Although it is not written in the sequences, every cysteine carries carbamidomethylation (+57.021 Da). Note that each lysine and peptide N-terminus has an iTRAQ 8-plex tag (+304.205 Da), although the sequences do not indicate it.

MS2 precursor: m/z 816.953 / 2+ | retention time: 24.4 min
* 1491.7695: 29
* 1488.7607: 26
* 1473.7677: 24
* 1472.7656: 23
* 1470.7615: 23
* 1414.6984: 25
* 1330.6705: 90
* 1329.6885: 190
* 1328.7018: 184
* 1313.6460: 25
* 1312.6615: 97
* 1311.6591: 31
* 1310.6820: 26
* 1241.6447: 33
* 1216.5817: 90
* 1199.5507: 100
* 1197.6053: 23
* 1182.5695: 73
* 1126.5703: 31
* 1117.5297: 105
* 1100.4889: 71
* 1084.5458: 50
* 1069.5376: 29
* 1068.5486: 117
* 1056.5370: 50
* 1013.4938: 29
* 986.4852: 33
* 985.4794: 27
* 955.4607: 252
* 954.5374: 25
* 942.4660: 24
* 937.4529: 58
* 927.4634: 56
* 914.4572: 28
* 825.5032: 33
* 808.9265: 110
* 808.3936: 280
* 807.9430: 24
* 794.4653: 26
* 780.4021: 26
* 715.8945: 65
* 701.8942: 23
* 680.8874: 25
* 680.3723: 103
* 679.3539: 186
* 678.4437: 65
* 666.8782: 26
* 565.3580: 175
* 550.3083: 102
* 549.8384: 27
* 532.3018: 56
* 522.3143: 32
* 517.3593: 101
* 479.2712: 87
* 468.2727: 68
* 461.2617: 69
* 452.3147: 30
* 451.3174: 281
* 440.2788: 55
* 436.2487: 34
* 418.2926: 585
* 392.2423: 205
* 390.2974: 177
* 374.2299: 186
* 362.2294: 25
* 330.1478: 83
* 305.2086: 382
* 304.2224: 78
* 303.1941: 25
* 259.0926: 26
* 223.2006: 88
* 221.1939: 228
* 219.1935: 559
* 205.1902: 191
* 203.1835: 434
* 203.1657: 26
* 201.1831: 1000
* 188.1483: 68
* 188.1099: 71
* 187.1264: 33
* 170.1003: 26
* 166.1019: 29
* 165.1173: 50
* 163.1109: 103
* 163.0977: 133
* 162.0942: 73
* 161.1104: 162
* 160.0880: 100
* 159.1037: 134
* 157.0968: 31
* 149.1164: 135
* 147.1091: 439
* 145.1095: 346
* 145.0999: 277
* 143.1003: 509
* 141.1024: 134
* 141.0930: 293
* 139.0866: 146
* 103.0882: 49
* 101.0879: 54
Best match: SSAEEFINK [near certain]
Backbone bonds with an ion: 8 of 8 | Protein match: Heat shock protein 90 (htpG, B0JQV2) | Organism: Microcystis aeruginosa | Observed mass: 1631.891 Da | Order not fixed by the main ion series: none
Explained peaks:
305.21 whole tag
451.32 y1
808.39 b5
955.46 b6
392.24 b1
679.35 b4
565.36 y2
1068.55 b7
550.31 b3
479.27 b2
1182.57 b8
461.26 b2-H2O
678.44 y3
937.45 b6-H2O
532.30 b3-H2O
927.46 a6
1241.64 y8
825.50 y4
522.31 a3
780.40 a5
954.54 y5
807.94 parent-H2O(2+)

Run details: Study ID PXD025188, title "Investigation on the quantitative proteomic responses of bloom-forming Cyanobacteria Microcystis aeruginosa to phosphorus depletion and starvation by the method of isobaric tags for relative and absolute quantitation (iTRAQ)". Species of origin: Microcystis aeruginosa. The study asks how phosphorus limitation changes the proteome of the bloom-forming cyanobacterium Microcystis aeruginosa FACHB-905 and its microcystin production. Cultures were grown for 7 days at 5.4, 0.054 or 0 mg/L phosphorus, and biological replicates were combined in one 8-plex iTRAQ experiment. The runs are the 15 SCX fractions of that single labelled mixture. The proteins were cleaved with trypsin. Data were collected with HCD fragmentation on Q Exactive HF.